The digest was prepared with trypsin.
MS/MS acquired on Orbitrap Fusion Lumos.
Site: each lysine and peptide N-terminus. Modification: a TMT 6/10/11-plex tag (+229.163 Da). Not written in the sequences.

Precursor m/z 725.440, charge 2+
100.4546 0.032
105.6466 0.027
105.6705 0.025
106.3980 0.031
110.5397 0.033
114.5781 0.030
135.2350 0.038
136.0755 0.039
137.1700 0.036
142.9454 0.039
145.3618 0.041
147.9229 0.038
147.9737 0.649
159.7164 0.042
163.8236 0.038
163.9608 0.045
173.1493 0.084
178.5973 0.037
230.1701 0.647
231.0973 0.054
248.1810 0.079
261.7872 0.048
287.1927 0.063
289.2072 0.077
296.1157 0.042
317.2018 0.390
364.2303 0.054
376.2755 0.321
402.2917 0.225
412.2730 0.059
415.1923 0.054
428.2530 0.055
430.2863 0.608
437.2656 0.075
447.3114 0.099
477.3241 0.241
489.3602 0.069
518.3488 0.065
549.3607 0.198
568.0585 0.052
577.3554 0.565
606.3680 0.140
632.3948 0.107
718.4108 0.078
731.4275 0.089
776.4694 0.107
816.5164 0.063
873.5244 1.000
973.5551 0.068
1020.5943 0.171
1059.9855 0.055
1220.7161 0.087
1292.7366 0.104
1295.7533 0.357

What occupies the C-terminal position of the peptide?
That is lysine (K).

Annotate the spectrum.
376.2755 -> y1+; 477.3241 -> y2+; 606.3680 -> y3+; 776.4694 -> y5+; 873.5244 -> y6+; 437.2656 -> y6++; 1020.5943 -> y7+; 317.2018 -> b1+; 430.2863 -> b2+; 577.3554 -> b3+; 731.4275 -> b5+; 973.5551 -> b7+; 412.2730 -> b2-H2O+; 289.2072 -> a1+; 402.2917 -> a2+; 549.3607 -> a3+; 231.0973 -> int ET; 230.1701 -> cleaved tag

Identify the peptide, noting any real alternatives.
SLFPGLETK
Match confidence: confident

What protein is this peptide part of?
Pseudouridylate synthase 7 homolog (A0A8C0SDL1), residues 240 to 248; the same sequence is also encoded elsewhere (other genes: 4).